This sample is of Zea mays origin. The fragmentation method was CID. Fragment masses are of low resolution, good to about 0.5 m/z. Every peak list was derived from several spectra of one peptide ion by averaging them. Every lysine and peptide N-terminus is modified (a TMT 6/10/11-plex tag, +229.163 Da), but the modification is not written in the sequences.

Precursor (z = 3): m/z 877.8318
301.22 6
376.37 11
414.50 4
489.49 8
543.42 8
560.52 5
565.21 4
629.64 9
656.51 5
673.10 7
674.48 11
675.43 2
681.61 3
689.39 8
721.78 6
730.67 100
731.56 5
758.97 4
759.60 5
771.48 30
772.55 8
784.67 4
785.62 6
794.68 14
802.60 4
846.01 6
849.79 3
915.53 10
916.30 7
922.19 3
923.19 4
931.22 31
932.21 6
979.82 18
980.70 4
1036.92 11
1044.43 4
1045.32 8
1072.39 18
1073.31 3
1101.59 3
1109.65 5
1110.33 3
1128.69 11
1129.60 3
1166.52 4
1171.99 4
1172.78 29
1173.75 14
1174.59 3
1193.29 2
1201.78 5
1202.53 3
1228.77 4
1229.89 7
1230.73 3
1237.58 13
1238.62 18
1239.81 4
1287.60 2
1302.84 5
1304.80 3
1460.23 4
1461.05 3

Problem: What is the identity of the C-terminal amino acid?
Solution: It is lysine (K).

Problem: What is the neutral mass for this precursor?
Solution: 2630.474 Da, which is the difference m/z − 1.00728 multiplied by 3.

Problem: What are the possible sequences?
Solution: AIELDKESDGAELQNALK, 99%

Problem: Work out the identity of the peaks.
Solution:
m/z 730.67: b9^2+
m/z 931.22: y13^2+
m/z 771.48: b5
m/z 1172.78: y9
m/z 979.82: b14^2+ or y14-H2O^2+
m/z 1072.39: b16^2+
m/z 1173.75: y9 isotope
m/z 794.68: b11^2+
m/z 674.48: y4
m/z 376.37: y1
m/z 1128.69: b6 or b17^2+
m/z 1036.92: b15^2+ or y15-NH3^2+
m/z 915.53: b13^2+ or y6
m/z 629.64: b7^2+
m/z 772.55: b5 isotope
m/z 489.49: y2
m/z 543.42: b3
m/z 1045.32: y15^2+
m/z 673.10: b8^2+
m/z 301.22: b1
m/z 560.52: y3
m/z 1109.65: y16^2+
m/z 758.97: b10^2+
m/z 802.60: y5
m/z 414.50: b2
m/z 675.43: y4 isotope

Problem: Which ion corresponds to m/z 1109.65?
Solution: Assignment for m/z 1109.65: y16^2+, i.e. the last 16 residues (ELDKESDGAELQNALK), charge 2+.